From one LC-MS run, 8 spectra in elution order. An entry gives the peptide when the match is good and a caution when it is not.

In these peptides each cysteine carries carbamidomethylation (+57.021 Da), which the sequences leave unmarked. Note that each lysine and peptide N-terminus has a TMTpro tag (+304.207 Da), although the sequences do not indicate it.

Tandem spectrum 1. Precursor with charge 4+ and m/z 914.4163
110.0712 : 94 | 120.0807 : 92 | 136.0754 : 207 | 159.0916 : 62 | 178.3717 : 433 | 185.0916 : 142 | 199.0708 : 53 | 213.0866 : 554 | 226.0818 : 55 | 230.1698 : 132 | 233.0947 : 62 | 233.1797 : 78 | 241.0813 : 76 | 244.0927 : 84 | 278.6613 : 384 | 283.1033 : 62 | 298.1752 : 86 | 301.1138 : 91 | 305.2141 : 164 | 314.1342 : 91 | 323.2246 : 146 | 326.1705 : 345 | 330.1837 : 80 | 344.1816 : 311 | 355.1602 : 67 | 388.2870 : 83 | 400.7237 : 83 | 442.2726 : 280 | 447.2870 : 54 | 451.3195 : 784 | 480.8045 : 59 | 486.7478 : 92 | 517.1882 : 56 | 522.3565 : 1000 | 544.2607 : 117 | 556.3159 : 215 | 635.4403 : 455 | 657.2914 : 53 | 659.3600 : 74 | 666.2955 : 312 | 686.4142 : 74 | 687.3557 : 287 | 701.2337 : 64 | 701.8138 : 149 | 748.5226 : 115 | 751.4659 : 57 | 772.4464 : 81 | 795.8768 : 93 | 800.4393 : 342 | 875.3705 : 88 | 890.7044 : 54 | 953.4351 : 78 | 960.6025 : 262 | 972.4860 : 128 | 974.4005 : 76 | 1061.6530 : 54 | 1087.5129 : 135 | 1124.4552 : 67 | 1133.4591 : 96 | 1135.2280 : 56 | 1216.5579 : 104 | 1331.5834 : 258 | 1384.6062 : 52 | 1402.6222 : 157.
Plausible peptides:
1. HNMIGDDEDAYS(ph)DSEGNEVMTPDILAK - highly likely
2. HNMIGDDEDAYSDS(ph)EGNEVMTPDILAK - less likely
Localization is not certain.
Precursor mass error: -1.1 ppm | Bond coverage: 15 of 26 | Peptide ends: one end was not made by the enzyme
What each peak is (top candidate): 451.3195 is y1 +K, 522.3565 is y2 +A, 635.4403 is y3 +L, 748.5226 is y4 +I, 960.6025 is y6 +PD, 480.8045 is y6^2, 1061.6530 is y7 +T, 442.2726 is b1 +H, 556.3159 is b2 +N, 278.6613 is b2^2, 687.3557 is b3 +M, 344.1816 is b3^2, 800.4393 is b4 +I, 400.7237 is b4^2, 972.4860 is b6 +GD, 486.7478 is b6^2, 1087.5129 is b7 +D, 544.2607 is b7^2, 1216.5579 is b8 +E, 1331.5834 is b9 +D, 666.2955 is b9^2, 1402.6222 is b10 +A, 701.8138 is b10^2, 657.2914 is b9-H2O^2, 1384.6062 is b10-H2O, 875.3705 is b13-H3PO4^2, 1133.4591 is b18-H3PO4^2, 659.3600 is a3, 772.4464 is a4, 185.0916 is internal-PD-CO, 213.0866 is internal-PD, 226.0818 is internal-NE-H2O, 233.0947 is internal-MT, 244.0927 is internal-NE, 283.1033 is internal-EGN-H2O, 301.1138 is internal-EGN, 314.1342 is internal-TPD, 326.1705 is internal-PDI, 110.0712 is immonium H, 136.0754 is immonium Y, 305.2141 is intact tag

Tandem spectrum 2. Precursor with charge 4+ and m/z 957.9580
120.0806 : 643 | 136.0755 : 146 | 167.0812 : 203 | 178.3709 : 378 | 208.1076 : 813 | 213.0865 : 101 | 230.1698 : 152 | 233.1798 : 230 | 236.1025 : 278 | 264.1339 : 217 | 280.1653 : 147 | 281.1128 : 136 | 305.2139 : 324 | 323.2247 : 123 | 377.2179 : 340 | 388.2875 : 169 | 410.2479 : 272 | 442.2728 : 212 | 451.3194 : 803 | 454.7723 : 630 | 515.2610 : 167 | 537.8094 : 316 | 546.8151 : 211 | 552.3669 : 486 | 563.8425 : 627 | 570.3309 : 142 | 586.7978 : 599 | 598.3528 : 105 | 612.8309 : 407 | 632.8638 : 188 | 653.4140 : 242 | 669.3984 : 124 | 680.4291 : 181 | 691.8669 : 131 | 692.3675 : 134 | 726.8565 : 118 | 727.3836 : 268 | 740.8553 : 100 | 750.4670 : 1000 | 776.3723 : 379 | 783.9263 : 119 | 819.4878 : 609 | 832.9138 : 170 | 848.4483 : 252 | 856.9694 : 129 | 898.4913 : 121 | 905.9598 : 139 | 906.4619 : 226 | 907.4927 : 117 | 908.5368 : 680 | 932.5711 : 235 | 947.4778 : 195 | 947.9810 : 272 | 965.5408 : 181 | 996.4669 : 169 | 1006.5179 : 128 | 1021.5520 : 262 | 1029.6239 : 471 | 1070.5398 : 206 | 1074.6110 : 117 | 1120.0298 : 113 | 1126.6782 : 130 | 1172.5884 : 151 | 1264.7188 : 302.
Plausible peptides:
1. HQVRT(ph)PS(ph)PLALEDTVELSS(ph)PPLS(ph)PTTK - more likely than not
2. HQVRT(ph)PS(ph)PLALEDTVELS(ph)SPPLS(ph)PTTK - less likely
3. HQVRT(ph)PS(ph)PLALEDT(ph)VELSSPPLS(ph)PTTK - less likely
Localization is not certain.
What each peak is (top candidate): 451.3194 is y1 +K, 552.3669 is y2 +T, 653.4140 is y3 +T, 750.4670 is y4 +P, 612.8309 is y8^2, 442.2728 is b1 +H, 570.3309 is b2 +Q, 669.3984 is b3 +V, 1006.5179 is b5 +RT(ph), 740.8553 is b9^2, 776.3723 is b10^2 +A, 832.9138 is b11^2 +L, 819.4878 is y5-H3PO4, 410.2479 is y5-H3PO4^2, 932.5711 is y6-H3PO4, 1029.6239 is y7-H3PO4, 1126.6782 is y8-H3PO4, 563.8425 is y8-H3PO4^2, 908.5368 is b5-H3PO4, 454.7723 is b5-H3PO4^2, 1172.5884 is b7-H3PO4, 586.7978 is b7-H3PO4^2, 691.8669 is b9-H3PO4^2, 727.3836 is b10-H3PO4^2, 783.9263 is b11-H3PO4^2, 848.4483 is b12-H3PO4^2, 905.9598 is b13-H3PO4^2, 996.4669 is b14-H2O^2, 1070.5398 is b16-H3PO4^2, 305.2139 is intact tag, 692.3675 is b9-H3PO4^2+i, 906.4619 is b13-H3PO4^2+i

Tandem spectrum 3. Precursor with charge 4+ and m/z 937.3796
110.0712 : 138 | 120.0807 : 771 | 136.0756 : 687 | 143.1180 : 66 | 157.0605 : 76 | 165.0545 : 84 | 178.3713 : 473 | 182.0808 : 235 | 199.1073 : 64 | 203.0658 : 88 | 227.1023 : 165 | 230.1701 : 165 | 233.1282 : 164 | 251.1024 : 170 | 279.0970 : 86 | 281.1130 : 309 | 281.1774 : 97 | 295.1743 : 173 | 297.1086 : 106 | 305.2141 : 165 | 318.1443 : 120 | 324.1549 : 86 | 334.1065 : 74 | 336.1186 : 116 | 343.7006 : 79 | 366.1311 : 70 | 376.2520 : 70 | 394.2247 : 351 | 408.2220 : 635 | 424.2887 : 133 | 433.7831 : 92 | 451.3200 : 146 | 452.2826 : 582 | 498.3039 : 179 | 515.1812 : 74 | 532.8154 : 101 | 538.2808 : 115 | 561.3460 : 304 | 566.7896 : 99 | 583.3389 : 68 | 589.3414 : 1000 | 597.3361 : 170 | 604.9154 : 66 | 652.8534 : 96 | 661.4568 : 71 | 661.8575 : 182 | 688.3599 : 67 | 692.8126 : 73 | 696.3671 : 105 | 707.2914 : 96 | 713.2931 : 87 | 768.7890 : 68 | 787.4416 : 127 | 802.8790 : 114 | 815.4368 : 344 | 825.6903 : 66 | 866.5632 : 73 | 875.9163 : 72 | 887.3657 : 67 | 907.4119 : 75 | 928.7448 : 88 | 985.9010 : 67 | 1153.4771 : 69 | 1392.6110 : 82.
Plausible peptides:
1. FHPEPYGLEDDQRS(ph)M(ox)GYDDLDYGMMSDY - less likely
2. FHPEPYGLEDDQRS(ph)MGYDDLDYGM(ox)MSDY - less likely
3. FHPEPYGLEDDQRSM(ox)GY(ph)DDLDYGMMSDY - less likely
4. FHPEPYGLEDDQRSM(ox)GYDDLDY(ph)GMMSDY - less likely
Localization is not certain.
What each peak is (top candidate): 182.0808 is y1 +Y, 297.1086 is y2 +D, 515.1812 is y4 +MS, 452.2826 is b1 +F, 589.3414 is b2 +H, 295.1743 is b2^2, 343.7006 is b3^2 +P, 815.4368 is b4 +E, 408.2220 is b4^2, 538.2808 is b6^2 +PY, 566.7896 is b7^2 +G, 802.8790 is b11^2, 279.0970 is y2-H2O, 366.1311 is y3-H2O, 424.2887 is a1, 561.3460 is a2, 787.4416 is a4, 199.1073 is internal-PE-CO, 203.0658 is internal-SD, 227.1023 is internal-PE, 318.1443 is internal-PYG, 324.1549 is internal-PEP, 334.1065 is internal-MSD, 336.1186 is internal-GYD, 110.0712 is immonium H, 120.0807 is immonium F, 136.0756 is immonium Y, 305.2141 is intact tag

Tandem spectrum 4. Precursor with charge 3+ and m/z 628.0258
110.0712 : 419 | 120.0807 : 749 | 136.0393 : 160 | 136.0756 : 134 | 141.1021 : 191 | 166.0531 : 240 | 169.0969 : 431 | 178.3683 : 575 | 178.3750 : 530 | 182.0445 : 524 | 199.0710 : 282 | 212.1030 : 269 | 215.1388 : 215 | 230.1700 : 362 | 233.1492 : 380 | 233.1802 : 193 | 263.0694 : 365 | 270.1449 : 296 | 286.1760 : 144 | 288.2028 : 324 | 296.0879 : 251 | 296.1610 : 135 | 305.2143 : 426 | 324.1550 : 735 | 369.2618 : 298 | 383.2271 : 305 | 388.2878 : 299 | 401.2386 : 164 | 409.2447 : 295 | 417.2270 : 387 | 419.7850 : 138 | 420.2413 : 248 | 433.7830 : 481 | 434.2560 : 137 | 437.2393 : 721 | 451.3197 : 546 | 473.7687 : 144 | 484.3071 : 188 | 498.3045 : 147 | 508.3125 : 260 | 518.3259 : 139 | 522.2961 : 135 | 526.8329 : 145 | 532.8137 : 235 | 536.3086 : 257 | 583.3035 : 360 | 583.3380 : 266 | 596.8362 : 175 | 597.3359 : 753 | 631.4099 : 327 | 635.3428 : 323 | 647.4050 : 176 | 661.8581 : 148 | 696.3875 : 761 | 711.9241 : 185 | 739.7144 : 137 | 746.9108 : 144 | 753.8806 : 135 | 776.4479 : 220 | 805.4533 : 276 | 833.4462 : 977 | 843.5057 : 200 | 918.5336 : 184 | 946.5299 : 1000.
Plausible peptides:
1. DYLHLPPEIVPATL - almost certain
Precursor mass error: -0.9 ppm | Bond coverage: 9 of 13 | Peptide ends: one end was not made by the enzyme
What each peak is: 233.1492 is y2 +TL, 401.2386 is y4 +PA, 420.2413 is b1 +D, 583.3035 is b2 +Y, 696.3875 is b3 +L, 833.4462 is b4 +H, 417.2270 is b4^2, 946.5299 is b5 +L, 473.7687 is b5^2, 522.2961 is b6^2 +P, 635.3428 is b8^2 +PE, 215.1388 is y2-H2O, 286.1760 is y3-H2O, 383.2271 is y4-H2O, 918.5336 is y9-H2O, 805.4533 is a4, 270.1449 is internal-PAT, 324.1550 is internal-PPE, 437.2393 is internal-LPPE, 536.3086 is internal-PPEIV, 110.0712 is immonium H, 136.0756 is immonium Y, 305.2143 is intact tag

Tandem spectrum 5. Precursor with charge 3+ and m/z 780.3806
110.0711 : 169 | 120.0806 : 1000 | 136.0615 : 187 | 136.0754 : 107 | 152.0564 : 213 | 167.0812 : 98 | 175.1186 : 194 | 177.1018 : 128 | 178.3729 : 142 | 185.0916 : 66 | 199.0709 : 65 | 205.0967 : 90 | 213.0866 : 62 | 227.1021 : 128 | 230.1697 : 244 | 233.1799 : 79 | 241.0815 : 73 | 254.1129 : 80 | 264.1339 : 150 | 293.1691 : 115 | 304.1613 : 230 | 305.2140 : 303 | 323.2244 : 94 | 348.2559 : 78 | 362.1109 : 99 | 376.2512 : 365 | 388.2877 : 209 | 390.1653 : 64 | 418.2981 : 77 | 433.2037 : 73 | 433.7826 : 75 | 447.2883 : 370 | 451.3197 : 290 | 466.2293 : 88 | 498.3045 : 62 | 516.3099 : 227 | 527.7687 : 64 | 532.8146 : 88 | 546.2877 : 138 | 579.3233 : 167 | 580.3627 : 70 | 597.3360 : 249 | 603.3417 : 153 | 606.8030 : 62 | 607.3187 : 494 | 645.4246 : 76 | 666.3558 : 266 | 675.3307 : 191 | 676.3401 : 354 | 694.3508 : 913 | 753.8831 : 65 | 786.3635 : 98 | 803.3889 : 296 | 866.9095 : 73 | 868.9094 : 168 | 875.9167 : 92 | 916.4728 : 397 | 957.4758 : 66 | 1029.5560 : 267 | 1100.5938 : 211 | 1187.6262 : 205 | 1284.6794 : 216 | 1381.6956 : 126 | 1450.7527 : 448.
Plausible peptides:
1. AACSPPS(ph)PSALIQELEER - almost certain
Precursor mass error: -0.0 ppm | Bond coverage: 15 of 17 | Peptide ends: one end was not made by the enzyme
What each peak is: 175.1186 is y1 +R, 304.1613 is y2 +E, 433.2037 is y3 +E, 546.2877 is y4 +L, 675.3307 is y5 +E, 803.3889 is y6 +Q, 916.4728 is y7 +I, 1029.5560 is y8 +L, 1100.5938 is y9 +A, 1187.6262 is y10 +S, 1284.6794 is y11 +P, 866.9095 is y15^2, 376.2512 is b1 +A, 447.2883 is b2 +A, 607.3187 is b3 +C, 694.3508 is b4 +S, 786.3635 is y6-NH3, 1450.7527 is y13-H3PO4, 676.3401 is b4-H2O, 957.4758 is b7-H3PO4, 348.2559 is a1, 579.3233 is a3, 666.3558 is a4, 167.0812 is internal-SP-H2O, 185.0916 is internal-SP, 362.1109 is internal-PPS(ph), 305.2140 is intact tag

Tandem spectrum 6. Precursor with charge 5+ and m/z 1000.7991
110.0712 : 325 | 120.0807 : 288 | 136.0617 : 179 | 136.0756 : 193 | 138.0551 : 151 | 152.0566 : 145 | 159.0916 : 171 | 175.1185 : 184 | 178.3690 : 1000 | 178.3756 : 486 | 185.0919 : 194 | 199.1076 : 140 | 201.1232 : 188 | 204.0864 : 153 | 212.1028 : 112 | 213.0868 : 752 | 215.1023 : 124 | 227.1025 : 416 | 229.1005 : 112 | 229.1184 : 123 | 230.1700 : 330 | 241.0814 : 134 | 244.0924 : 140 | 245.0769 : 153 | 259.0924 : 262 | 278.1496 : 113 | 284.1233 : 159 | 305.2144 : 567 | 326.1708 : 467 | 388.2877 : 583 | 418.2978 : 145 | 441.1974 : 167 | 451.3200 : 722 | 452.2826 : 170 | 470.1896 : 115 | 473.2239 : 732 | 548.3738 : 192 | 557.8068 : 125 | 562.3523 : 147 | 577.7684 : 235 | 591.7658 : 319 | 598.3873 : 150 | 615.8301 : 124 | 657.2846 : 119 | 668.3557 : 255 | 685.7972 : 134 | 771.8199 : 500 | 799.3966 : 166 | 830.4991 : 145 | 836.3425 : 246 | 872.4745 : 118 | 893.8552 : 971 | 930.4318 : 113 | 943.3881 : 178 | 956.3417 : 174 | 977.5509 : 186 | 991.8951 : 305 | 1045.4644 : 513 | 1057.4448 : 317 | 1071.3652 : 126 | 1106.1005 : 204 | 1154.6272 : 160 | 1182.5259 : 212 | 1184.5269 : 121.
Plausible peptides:
1. FSEMMDHMGGDEDVDLPEVDGADDDS(ph)QDS(ph)DDEKMPDLE selected as M+1 - highly likely
Bond coverage: 14 of 37
What each peak is: 473.2239 is y4, 452.2826 is b1 +F, 668.3557 is b3 +SE, 799.3966 is b4 +M, 930.4318 is b5 +M, 1045.4644 is b6 +D, 1182.5259 is b7 +H, 591.7658 is b7^2, 657.2846 is b8^2 +M, 685.7972 is b9^2 +G, 771.8199 is b11^2 +GD, 836.3425 is b12^2 +E, 893.8552 is b13^2 +D, 943.3881 is b14^2 +V, 1057.4448 is b16^2 +DL, 991.8951 is b15-H2O^2, 244.0924 is internal-DGA, 326.1708 is internal-DLP, 441.1974 is internal-PEVD, 110.0712 is immonium H, 120.0807 is immonium F, 305.2144 is intact tag

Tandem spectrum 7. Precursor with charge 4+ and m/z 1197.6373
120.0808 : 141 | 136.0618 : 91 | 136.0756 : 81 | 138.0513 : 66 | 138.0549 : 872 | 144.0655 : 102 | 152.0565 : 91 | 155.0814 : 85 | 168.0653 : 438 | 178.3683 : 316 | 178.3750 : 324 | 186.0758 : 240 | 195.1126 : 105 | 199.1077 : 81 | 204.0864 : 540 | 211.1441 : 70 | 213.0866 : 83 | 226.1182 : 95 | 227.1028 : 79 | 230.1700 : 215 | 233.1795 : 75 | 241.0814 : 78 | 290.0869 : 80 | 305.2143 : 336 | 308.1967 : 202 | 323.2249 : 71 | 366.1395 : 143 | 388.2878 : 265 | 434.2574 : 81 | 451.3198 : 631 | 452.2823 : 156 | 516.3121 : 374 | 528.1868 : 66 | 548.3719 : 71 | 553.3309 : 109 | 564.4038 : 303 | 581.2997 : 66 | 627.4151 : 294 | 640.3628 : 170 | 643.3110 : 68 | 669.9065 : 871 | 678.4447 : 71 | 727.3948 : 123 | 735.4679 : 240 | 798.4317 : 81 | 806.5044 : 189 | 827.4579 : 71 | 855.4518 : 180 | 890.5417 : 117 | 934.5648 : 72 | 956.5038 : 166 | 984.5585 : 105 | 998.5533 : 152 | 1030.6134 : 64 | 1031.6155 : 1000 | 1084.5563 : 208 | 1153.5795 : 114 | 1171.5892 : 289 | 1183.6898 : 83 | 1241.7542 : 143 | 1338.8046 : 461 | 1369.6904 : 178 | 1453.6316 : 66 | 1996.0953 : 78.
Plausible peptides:
1. FTSSQTQSPTPPKPPS(ph)PSFELGLSNFPPLPGAAGNLK selected as M+1 - more likely than not
2. FTSSQTQSPTPPKPPSPS(ph)FELGLSNFPPLPGAAGNLK selected as M+1 - less likely
3. FTSSQTQSPTPPKPPSPSFELGLS(ph)NFPPLPGAAGNLK selected as M+1 - less likely
Localization is not certain.
What each peak is (top candidate): 451.3198 is y1 +K, 564.4038 is y2 +L, 678.4447 is y3 +N, 735.4679 is y4 +G, 806.5044 is y5 +A, 934.5648 is y7 +GA, 1031.6155 is y8 +P, 516.3121 is y8^2, 1241.7542 is y10 +PL, 1338.8046 is y11 +P, 669.9065 is y11^2, 452.2823 is b1 +F, 553.3309 is b2 +T, 640.3628 is b3 +S, 727.3948 is b4 +S, 855.4518 is b5 +Q, 956.5038 is b6 +T, 1084.5563 is b7 +Q, 1171.5892 is b8 +S, 1369.6904 is b10 +PT, 1996.0953 is b13 +PPK, 998.5533 is b13^2, 1153.5795 is b8-H2O, 827.4579 is a5, 155.0814 is internal-PG, 195.1126 is internal-PP, 199.1077 is internal-PT, 211.1441 is internal-PL, 226.1182 is internal-PGA, 308.1967 is internal-PPL, 627.4151 is internal-PPK, 120.0808 is immonium F, 305.2143 is intact tag

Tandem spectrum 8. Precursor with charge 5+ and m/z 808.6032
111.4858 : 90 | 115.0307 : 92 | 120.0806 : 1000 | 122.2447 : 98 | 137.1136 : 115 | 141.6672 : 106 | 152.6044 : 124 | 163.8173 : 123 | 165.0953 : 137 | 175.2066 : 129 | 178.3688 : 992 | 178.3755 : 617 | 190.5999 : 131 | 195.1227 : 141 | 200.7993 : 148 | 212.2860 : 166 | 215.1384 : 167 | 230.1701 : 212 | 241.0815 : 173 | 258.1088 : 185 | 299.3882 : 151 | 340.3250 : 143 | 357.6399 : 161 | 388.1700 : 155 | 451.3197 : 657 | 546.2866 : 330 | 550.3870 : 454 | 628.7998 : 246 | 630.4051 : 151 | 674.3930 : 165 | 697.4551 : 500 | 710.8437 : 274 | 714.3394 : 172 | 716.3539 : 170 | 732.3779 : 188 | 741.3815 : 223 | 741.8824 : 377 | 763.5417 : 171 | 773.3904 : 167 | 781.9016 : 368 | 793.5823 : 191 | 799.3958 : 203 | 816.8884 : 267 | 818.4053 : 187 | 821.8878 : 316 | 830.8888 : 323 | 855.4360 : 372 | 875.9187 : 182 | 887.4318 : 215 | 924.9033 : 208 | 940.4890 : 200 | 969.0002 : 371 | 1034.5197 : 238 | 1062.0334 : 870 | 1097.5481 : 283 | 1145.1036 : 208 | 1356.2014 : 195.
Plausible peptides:
1. TS(ph)SEDLRDATSLLAAGEGGLLDEVEPLRPDELER selected as M+1 - less likely
2. T(ph)SSEDLRDATSLLAAGEGGLLDEVEPLRPDELER selected as M+1 - less likely
3. TSS(ph)EDLRDATSLLAAGEGGLLDEVEPLRPDELER selected as M+1 - less likely
Localization is not certain.
What each peak is (top candidate): 546.2866 is y4, 741.3815 is y12^2, 855.4360 is y14^2 +LD, 940.4890 is y16^2 +GL, 969.0002 is y17^2 +G, 1062.0334 is y19^2 +GE, 1097.5481 is y20^2 +A, 830.8888 is b12^2, 887.4318 is b13^2 +L, 732.3779 is y12-H2O^2, 781.9016 is b12-H3PO4^2, 821.8878 is b12-H2O^2, 258.1088 is internal-AGE, 741.8824 is y12^2+i

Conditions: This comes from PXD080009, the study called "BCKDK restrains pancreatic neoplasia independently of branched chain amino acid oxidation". Source species: Mus musculus. Pancreas ground under liquid nitrogen, lysed with SDC, S-trap tryptic digestion, TMTpro 16-plex labelling, Fe-NTA phosphopeptide enrichment, nanoLC Orbitrap Fusion Lumos with FAIMS, DDA hrMS2. The digestion used trypsin. Recorded with HCD fragmentation (instrument: Orbitrap Fusion Lumos).